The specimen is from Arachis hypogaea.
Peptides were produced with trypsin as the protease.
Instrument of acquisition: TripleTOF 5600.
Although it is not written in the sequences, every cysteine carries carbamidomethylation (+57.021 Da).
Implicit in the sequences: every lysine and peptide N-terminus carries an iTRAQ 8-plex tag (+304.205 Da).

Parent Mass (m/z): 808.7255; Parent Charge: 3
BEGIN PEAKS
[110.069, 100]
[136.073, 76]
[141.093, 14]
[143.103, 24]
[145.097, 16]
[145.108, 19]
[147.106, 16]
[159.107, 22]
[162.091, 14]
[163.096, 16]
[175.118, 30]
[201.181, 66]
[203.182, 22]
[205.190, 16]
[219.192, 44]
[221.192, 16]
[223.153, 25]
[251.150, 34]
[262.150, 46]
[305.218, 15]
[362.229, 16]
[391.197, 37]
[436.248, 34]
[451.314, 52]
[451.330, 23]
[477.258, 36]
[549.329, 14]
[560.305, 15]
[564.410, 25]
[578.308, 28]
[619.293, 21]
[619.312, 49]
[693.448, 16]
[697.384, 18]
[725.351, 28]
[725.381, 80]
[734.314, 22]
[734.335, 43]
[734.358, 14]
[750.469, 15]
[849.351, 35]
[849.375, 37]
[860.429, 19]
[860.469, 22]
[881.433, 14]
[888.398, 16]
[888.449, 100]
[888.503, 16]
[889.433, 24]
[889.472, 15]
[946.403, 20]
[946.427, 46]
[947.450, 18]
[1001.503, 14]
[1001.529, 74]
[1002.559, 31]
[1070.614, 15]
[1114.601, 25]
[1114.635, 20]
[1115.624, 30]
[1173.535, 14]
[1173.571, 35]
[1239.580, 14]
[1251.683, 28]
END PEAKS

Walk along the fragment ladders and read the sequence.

Since the precursor at m/z 808.7255 has charge 3+, its neutral mass is 2423.155 Da.

y ladder (C-terminus first), start = water + proton (19.018):
y1 175.118: +156.100 = R
y2 262.150: +87.032 = S
y3 391.197: +129.047 = E
y5 619.312: +228.115 = possibly D + L/I, or E + V
y6 734.335: +115.023 = D
y7 849.351: +115.016 = a mass that would fit D
y8 946.403: +97.052 = P
y10 1173.535: +227.132 = possibly A + R, or L/I + N, or Q + V
Last y ion to MH+: 1250.63 = residues left unassigned

Beginning at a proton (1.007), read the b ions from the N-terminus:
b1 362.229: +361.222 = G with the terminal +304.21
b2 477.258: +115.029 = D
b3 578.308: +101.050 = T
b4 725.381: +147.073 = F
b5 888.449: +163.068 = Y
b6 1001.529: +113.080 = L/I
b7 1114.601: +113.072 = L/I

Joining the ladders at b 1114.601 and y 1173.535: 137.03 = H

That gives GDTFYLLH(227.132 Da)P(115.016 Da)D(228.115 Da)ESR; these steps do not settle the rest. Read L as L or I.

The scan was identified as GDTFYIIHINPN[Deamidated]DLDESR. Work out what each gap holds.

The gap of 227.132 is IN, calculated 227.127.
The gap of 115.016 is N[Deamidated], calculated 115.027.
The gap of 228.115 is LD, calculated 228.111.
Calculated mass 2423.191 Da; observed 2423.155 Da.

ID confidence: 98%
Interpreted peaks:
175.12 y1 +R
262.15 y2 +S
391.20 y3 +E
619.31 y5 +LD
734.34 y6 +D
849.35 y7 +N[Deamidated]
946.40 y8 +P
1173.54 y10 +IN
362.23 b1 +G
477.26 b2 +D
578.31 b3 +T
725.38 b4 +F
888.45 b5 +Y
1001.53 b6 +I
1114.60 b7 +I
1251.68 b8 +H
560.31 b3-H2O
697.38 a4
223.15 internal-IH-CO
251.15 internal-IH
110.07 imm. H
136.07 imm. Y